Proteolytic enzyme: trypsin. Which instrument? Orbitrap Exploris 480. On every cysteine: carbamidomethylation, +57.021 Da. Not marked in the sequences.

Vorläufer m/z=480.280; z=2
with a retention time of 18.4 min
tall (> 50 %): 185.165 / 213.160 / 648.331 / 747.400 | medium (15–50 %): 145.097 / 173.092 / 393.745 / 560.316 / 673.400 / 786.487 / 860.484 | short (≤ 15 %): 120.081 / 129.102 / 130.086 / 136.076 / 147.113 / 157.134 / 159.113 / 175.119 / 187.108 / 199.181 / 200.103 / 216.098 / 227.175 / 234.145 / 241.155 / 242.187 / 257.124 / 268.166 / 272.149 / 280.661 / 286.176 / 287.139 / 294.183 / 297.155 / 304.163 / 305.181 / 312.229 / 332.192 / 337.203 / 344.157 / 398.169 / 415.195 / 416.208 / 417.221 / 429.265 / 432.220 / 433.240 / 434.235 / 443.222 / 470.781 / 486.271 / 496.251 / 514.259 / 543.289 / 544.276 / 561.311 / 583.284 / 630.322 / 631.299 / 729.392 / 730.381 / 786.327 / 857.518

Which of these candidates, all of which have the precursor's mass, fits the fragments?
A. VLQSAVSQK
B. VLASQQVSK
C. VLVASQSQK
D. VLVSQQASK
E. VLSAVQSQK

D fits best. The b and y ion matches total 4 for A, 5 for B, 6 for C, 9 for D and 4 for E.

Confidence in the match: very high
Marked peaks: 147.113 (y1); 234.145 (y2); 305.181 (y3); 433.240 (y4); 648.331 (y6); 747.400 (y7); 860.484 (y8); 213.160 (b2); 312.229 (b3); 129.102 (y1-H2O); 130.086 (y1-NH3); 543.289 (y5-H2O); 544.276 (y5-NH3); 272.149 (y5-H2O 2+); 630.322 (y6-H2O); 631.299 (y6-NH3); 729.392 (y7-H2O); 185.165 (a2); 159.113 (internal VS-CO); 187.108 (internal VS); 200.103 (internal QA); 216.098 (internal SQ); 257.124 (internal QQ); 344.157 (internal SQQ); 415.195 (internal SQQA); 443.222 (internal VSQQ)
Likely also present: TALLKQER [z=2] - 173.092 (b2); 175.119 (y1); 286.176 (b3); 304.163 (y2); 432.220 (y3); 560.316 (y4); 673.400 (y5); 786.487 (y6); 857.518 (y7)